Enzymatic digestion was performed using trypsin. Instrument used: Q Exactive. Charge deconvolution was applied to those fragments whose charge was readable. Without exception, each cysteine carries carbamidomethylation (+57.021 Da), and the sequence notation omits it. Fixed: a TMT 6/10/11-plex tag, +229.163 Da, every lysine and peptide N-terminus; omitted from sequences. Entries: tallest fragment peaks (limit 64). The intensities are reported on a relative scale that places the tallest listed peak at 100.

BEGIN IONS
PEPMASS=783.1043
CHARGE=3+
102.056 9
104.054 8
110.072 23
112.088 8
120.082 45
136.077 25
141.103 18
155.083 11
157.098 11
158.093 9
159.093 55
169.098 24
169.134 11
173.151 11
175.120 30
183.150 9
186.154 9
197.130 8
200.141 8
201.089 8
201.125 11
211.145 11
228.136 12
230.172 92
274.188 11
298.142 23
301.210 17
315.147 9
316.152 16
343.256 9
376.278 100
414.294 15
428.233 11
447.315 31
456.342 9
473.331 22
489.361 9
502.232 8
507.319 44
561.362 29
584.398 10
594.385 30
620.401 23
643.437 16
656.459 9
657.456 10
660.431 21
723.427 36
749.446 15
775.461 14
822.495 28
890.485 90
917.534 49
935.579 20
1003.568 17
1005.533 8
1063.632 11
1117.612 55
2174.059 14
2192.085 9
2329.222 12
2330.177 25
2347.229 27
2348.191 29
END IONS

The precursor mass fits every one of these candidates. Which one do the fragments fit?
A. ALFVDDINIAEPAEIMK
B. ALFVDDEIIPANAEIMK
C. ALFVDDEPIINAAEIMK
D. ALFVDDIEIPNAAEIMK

Answer: A

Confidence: confident
Ions assigned:
  102.056 E immonium
  104.054 M immonium
  120.082 F immonium
  230.172 tag ion
  298.142 internal AEP
  301.210 b1
  376.278 y1
  414.294 b2
  507.319 y2
  561.362 b3
  620.401 y3
  660.431 b4
  749.446 y4
  775.461 b5
  890.485 b6
  917.534 y6
  1003.568 b7
  1117.612 b8